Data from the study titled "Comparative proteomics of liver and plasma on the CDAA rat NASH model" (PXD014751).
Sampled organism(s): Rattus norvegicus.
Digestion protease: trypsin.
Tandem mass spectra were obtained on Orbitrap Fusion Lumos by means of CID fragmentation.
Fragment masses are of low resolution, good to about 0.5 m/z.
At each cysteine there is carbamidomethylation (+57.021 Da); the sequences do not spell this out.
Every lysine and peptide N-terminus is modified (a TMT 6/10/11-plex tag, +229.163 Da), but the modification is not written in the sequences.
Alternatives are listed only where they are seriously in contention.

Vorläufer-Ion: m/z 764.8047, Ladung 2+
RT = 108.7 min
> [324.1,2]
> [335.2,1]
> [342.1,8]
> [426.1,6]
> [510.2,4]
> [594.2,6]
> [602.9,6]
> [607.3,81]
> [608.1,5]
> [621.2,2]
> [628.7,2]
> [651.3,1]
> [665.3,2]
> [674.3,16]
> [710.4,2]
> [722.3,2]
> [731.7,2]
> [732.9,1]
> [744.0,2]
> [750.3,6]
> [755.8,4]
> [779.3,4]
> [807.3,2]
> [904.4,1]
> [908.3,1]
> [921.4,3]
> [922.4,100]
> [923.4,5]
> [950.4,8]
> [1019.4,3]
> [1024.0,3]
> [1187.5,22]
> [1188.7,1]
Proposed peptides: {"CCAEGDPPACY": "99%"}
Molecular formula: C59[13C]4H94N15[15N]O22S3; Error: -3.1 ppm; Explained intensity: 78%; Bonds covered: 6 of 10; Protein match: Albumin (Alb, P02770); Specificity: one end was not made by the enzyme
Fragment ions:
324.1,y2-H2O
342.1,y2
510.2,y4
607.3,y5
608.1,y5 iso1
621.2,b3
750.3,b4
755.8,precursor-H2O²⁺
807.3,b5
904.4,b6-H2O
922.4,b6
923.4,b6 iso1
1019.4,b7
1187.5,b9
1188.7,b9 iso1